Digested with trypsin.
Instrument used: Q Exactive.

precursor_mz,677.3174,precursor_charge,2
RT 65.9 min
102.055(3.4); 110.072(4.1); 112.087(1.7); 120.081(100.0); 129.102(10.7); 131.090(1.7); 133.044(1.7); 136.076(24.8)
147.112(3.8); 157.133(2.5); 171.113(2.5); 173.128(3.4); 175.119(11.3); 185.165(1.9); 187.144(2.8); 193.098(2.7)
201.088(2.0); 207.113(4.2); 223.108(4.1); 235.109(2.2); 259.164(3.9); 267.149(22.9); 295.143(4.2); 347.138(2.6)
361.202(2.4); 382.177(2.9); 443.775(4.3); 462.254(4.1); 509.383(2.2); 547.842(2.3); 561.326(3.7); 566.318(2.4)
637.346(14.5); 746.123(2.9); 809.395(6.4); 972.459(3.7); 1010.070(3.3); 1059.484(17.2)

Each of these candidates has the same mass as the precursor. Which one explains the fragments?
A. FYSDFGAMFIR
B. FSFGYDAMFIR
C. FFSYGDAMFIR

C
The counts of b and y ions that match are 3 for A, 6 for B and 8 for C.

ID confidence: 99%
Peak assignments: 112.087 (immonium R-NH3) | 120.081 (immonium F) | 136.076 (immonium Y) | 175.119 (y1) | 207.113 (internal-FS-CO) | 235.109 (internal-FS) | 267.149 (a2) | 295.143 (b2) | 382.177 (b3) | 566.318 (y4) | 637.346 (y5) | 809.395 (y7) | 972.459 (y8) | 1059.484 (y9)